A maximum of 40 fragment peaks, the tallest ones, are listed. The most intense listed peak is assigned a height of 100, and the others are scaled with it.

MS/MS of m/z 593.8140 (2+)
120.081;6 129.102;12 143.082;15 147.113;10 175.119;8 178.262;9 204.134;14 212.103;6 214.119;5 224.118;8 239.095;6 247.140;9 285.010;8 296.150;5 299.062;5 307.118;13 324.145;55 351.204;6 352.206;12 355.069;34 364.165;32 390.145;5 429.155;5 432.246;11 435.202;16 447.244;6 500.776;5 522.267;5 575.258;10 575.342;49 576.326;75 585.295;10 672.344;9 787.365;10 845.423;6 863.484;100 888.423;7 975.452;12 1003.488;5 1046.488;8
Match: WHPGAHVGLGR (90%)
Modifications: none | Molecular formula: C54H79N19O12 | Calculated monoisotopic mass: 1185.6156 Da | Error: -1.8 ppm | Intensity explained: 31% | Bond coverage: 3 of 10 | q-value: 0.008 | Neutral mass: 1185.613 Da
Peak annotations: 175.12 y1, 296.15 a2, 324.15 b2, 432.25 y9++, 500.78 y10++, 585.30 precursor-NH3++, 863.48 y9

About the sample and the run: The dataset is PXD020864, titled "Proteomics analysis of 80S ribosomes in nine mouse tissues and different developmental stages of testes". The origin of the sample is Mus musculus. Conditions of this sample: material: kidney; time: adult; extract: 80S ribosome (monosome) proteins. Proteins were proteolysed with trypsin. Run on Orbitrap Fusion Lumos, fragmented with HCD.